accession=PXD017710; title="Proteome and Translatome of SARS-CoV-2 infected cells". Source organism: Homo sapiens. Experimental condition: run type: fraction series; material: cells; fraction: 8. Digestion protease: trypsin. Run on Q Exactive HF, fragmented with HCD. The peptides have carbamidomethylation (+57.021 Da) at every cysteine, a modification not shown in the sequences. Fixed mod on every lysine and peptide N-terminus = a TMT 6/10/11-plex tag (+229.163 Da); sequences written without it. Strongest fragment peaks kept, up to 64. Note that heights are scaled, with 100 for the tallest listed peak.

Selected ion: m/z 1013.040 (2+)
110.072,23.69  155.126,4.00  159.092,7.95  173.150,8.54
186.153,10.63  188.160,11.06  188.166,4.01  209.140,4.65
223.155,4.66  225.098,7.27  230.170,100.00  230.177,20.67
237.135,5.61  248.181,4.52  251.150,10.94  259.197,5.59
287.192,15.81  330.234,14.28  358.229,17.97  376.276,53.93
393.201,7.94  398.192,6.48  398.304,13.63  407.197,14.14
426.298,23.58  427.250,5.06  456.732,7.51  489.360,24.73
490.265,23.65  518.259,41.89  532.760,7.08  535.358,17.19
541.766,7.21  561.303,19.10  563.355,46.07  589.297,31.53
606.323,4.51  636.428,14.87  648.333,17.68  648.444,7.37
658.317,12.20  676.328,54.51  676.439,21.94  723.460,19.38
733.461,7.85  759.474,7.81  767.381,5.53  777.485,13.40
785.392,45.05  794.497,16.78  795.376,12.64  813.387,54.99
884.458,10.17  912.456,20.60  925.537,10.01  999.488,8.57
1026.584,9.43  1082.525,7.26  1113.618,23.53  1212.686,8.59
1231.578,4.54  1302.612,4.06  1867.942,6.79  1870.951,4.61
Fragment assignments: 110.072 imm(H), 209.140 internal HV-CO, 225.098 internal SH, 230.170 tag ion, 237.135 internal HV, 259.197 a1, 287.192 b1, 330.234 a2, 358.229 b2, 376.276 y1, 456.732 b7++, 489.360 y2, 490.265 a3, 518.259 b3, 541.766 b9-H2O++, 561.303 a4, 589.297 b4, 636.428 y3, 648.333 a5, 658.317 b5-H2O, 676.328 b5, 723.460 y4, 785.392 a6, 794.497 y5, 795.376 b6-H2O, 813.387 b6, 884.458 a7, 912.456 b7, 925.537 y6, 999.488 b8, 1026.584 y7, 1082.525 b9-H2O, 1113.618 y8, 1212.686 y9, 1231.578 b10, 1302.612 b11
Putative IDs: {"GACASHVSTMASFLK": 0.99}
Mods: only the fixed ones
Calculated monoisotopic mass: 2024.0589 Da
Explained intensity: 71%
Bond coverage: 14 of 14
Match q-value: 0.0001
Protein: Drebrin-like protein (DBNL, Q9UJU6)
Position in protein: 95-109
Order not fixed by the main ion series: none